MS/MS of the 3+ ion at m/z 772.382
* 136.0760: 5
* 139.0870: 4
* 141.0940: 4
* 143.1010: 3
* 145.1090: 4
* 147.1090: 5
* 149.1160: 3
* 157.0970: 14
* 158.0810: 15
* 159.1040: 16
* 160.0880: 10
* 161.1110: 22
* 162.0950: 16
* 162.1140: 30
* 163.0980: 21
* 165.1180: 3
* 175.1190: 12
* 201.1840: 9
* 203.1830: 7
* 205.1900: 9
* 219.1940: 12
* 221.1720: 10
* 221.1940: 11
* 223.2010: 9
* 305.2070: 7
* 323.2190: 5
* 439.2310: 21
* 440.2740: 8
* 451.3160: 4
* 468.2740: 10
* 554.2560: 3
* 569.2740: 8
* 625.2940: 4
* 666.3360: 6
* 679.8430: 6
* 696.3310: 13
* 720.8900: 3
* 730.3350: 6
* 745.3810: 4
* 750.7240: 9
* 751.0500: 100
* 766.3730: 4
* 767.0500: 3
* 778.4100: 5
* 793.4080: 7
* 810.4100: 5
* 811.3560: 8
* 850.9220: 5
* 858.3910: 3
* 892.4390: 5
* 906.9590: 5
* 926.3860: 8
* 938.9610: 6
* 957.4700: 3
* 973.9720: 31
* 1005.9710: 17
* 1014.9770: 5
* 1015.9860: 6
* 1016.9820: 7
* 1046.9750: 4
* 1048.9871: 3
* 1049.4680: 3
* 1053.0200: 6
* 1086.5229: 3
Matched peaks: 175.1190 [y1 +R], 439.2310 [y3 +TY], 554.2560 [y4 +D], 625.2940 [y5 +A], 696.3310 [y6 +A], 811.3560 [y7 +D], 926.3860 [y8 +D], 679.8430 [y9^2 +K(itraq8)], 793.4080 [y11^2 +QV], 850.9220 [y12^2 +D], 468.2740 [b1 +(itraq8)-Y], 730.3350 [b3 +M(ox)D], 858.3910 [b4 +Q], 957.4700 [b5 +V], 810.4100 [b8^2 +K(itraq8)DD], 938.9610 [b11^2 +AAD], 666.3360 [b3-CH4SO], 440.2740 [a1], 751.0500 [precursor-CH4SO^3], 766.3730 [precursor-H2O^3], 136.0760 [immonium Y]
Assignment: (itraq8)-YM(ox)DQVK(itraq8)DDAADTYR
Assignment confidence: 99%
Close rivals: none in contention
Mods: an iTRAQ 8-plex tag on the N-terminus, oxidation on M2 and an iTRAQ 8-plex tag on K6; Theoretical neutral mass: 2314.1361 Da; Intensity explained: 39%; Backbone bonds with an ion: 12 of 13; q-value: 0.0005; Neutral mass: 2314.124 Da

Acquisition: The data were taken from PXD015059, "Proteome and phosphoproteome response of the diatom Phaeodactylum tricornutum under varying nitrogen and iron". Taxon: Phaeodactylum tricornutum. Recorded for this sample: material: cells. Digestion protease: trypsin. The measurements were made on LTQ Orbitrap Velos.